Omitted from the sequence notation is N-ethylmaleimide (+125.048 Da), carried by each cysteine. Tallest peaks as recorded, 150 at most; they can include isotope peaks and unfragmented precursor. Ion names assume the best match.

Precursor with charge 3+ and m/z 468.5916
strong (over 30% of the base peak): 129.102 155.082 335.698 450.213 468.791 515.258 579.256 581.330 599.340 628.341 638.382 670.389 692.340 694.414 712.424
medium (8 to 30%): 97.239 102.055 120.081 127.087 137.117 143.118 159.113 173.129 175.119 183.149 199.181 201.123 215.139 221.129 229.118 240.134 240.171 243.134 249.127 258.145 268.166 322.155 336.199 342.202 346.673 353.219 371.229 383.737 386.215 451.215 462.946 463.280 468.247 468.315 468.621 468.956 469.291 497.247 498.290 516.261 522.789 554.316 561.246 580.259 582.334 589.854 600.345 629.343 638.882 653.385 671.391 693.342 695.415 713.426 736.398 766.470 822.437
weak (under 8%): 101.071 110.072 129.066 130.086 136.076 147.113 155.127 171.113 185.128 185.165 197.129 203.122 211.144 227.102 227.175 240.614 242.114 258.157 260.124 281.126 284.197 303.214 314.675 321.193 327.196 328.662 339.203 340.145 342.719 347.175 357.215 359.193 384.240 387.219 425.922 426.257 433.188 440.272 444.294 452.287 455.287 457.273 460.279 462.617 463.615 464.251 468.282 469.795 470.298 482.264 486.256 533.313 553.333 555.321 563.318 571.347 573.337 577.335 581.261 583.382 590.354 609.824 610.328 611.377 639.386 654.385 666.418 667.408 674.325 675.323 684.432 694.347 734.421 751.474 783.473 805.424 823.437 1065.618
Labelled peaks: 175.119 y1 +R, 322.155 y2 +M(ox), 450.213 y3 +Q, 579.256 y4 +E, 692.340 y5 +L, 346.673 y5^2, 805.424 y6 +I, 258.145 b2 +EK, 357.215 b3 +V, 486.256 b4 +E, 599.340 b5 +L, 712.424 b6 +I, 258.157 y2-CH4SO, 386.215 y3-CH4SO, 433.188 y3-NH3, 515.258 y4-CH4SO, 561.246 y4-H2O, 281.126 y4-H2O^2, 628.341 y5-CH4SO, 674.325 y5-H2O, 314.675 y5-CH4SO^2, 240.134 b2-H2O, 339.203 b3-H2O, 581.330 b5-H2O, 694.414 b6-H2O, 102.055 a1, 571.347 a5, 684.432 a6, 342.202 int VEL, 455.287 int VELI, 470.298 int KVEL, 101.071 immonium Q, 347.175 y5^2 13C, 387.219 y3-CH4SO 13C, 451.215 y3 13C, 516.261 y4-CH4SO 13C, 580.259 y4 13C, 581.261 y4 13C2, 582.334 b5-H2O 13C, 600.345 b5 13C, 629.343 y5-CH4SO 13C, 675.323 y5-H2O 13C, 693.342 y5 13C, 694.347 y5 13C2, 695.415 b6-H2O 13C, 713.426 b6 13C
Peptide candidates:
* EKVELILEQM(ox)R 99%
Modified residues: oxidation on M10; Monoisotopic mass: 1402.7490 Da; Share of listed intensity explained: 44%; Bonds covered: 9 of 10; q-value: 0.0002; Precursor neutral mass: 1402.753 Da; Order taken from the database: E1-K2

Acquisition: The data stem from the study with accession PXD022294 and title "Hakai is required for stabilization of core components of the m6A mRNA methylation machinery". Sample source (organism): Drosophila melanogaster. Recorded for this sample: strain: S2R+; material: cells; silac mix: Hakai knockdown (heavy) vs lacZ control knockdown (light), forward. Proteins were proteolysed with trypsin. Instrument and fragmentation method: Q Exactive Plus, HCD.